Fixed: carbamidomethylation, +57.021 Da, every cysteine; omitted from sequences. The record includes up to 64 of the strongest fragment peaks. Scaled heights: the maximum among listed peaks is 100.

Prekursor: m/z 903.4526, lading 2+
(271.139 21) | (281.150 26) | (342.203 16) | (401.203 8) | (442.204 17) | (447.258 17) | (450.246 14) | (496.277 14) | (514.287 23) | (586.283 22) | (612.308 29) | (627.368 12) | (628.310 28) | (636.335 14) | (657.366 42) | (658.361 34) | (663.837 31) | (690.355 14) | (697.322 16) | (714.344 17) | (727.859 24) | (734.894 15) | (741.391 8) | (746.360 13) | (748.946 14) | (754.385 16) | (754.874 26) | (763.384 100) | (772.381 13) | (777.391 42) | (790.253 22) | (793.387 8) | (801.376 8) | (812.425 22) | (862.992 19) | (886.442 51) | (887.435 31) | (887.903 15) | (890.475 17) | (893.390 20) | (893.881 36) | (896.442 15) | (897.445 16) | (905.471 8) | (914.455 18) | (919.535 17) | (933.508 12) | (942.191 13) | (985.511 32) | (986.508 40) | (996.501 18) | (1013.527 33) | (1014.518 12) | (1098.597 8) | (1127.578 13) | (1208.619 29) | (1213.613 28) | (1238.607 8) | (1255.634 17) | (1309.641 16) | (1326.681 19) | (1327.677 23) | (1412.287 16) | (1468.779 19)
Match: ALTDNAQSLVNGAAQAVY (secure, 99%)
Molecular formula: C77H124N22O28 | Calculated monoisotopic mass: 1804.8955 Da | Cleavages seen: 10 of 17 | Species: Synechocystis sp. | Observed mass: 1804.891 Da | Peptide ends: one end was not made by the enzyme | Order not fixed by the main ion series: A1-D4, N5-A6, G12-A13, Q15-A16, V17-Y18
Ions assigned: {"271.139": "internal VNG", "281.150": "y2", "401.203": "b4", "586.283": "b6", "697.322": "b7-17", "714.344": "b7", "793.387": "y8", "801.376": "b8", "896.442": "b9-18", "897.445": "b9-17", "914.455": "b9", "996.501": "b10-17", "1013.527": "b10", "1127.578": "b11", "1238.607": "b13-17", "1255.634": "b13", "1309.641": "b14-17", "1326.681": "b14", "1327.677": "b14 isotope"}

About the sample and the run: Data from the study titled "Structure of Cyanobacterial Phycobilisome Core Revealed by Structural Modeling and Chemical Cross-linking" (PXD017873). Sample species: Synechocystis sp. PCC 6803 substr. GT-S. Experimental condition: treatment: BS3 chemical cross-linking. Digestion was done with trypsin. Instrument | Q Exactive HF.